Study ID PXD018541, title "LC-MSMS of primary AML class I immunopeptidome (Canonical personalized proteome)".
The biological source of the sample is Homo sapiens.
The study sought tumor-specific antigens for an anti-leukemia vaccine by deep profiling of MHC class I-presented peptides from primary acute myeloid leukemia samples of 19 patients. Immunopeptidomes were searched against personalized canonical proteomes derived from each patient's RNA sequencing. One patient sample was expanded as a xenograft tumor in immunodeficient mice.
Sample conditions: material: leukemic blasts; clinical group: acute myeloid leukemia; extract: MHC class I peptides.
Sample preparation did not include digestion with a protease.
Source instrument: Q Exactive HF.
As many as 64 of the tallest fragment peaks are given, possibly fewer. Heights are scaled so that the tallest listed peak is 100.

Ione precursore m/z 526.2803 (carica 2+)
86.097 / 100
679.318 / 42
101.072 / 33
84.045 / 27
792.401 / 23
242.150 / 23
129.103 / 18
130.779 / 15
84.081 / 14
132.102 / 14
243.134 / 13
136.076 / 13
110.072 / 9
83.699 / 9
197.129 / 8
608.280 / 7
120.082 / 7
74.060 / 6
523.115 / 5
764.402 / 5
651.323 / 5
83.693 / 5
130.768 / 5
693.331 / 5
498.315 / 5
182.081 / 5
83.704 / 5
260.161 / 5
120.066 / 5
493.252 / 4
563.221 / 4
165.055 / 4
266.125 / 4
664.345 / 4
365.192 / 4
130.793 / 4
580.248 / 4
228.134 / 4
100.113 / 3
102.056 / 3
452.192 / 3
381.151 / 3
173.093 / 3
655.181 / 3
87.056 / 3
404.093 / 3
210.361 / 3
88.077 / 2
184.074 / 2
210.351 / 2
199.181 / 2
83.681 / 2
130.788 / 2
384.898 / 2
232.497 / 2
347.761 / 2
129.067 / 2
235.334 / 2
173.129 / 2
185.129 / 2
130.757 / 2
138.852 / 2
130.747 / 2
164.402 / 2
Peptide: VQHQDALQI (very strong)
Error: +0.2 ppm
Share of listed intensity explained: 62%
Bonds covered: 7 of 8
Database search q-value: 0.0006
Protein: Importin subunit beta-1 (KPNB1, Q14974)
Position in protein: 595-603
Organism: Homo sapiens
Precursor neutral mass: 1050.546 Da
Order not shown by the fragments: V1-Q2
Peak assignments: 132.102: y1+, 260.161: y2+, 228.134: b2+, 365.192: b3+, 493.252: b4+, 608.280: b5+, 679.318: b6+, 792.401: b7+, 242.150: y2-H2O+, 243.134: y2-NH3+, 651.323: a6+, 764.402: a7+, 185.129: AL internal, 266.125: QH internal, 381.151: HQD internal, 452.192: HQDA internal, 84.045: imm Q-NH3, 86.097: imm L/I, 101.072: imm Q, 110.072: imm H